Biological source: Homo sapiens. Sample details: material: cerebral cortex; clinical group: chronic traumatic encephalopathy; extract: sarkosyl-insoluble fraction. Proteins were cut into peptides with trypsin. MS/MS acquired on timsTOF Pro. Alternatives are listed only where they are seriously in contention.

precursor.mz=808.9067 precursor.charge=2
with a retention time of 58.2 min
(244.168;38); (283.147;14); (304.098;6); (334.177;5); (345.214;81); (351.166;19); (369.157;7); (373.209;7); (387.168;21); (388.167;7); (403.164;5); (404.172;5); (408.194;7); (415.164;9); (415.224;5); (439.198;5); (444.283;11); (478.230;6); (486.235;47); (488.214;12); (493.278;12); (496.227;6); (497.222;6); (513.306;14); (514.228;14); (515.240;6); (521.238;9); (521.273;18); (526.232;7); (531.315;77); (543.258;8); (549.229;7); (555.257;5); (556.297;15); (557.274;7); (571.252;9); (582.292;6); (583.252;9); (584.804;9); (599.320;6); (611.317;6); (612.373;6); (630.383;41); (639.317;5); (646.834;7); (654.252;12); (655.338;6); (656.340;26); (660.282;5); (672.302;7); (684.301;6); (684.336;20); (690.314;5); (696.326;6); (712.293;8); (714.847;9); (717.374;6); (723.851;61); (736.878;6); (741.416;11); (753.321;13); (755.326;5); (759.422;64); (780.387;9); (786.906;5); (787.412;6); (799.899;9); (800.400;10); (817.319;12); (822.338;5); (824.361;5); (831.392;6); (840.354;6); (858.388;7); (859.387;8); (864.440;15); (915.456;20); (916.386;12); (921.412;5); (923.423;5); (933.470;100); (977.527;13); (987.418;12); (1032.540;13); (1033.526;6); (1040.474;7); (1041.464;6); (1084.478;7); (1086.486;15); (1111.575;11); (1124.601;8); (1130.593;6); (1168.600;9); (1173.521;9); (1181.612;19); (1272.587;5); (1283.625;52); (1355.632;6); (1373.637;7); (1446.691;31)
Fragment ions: none
Top candidate: no peptide assigned
Precursor neutral mass: 1615.799 Da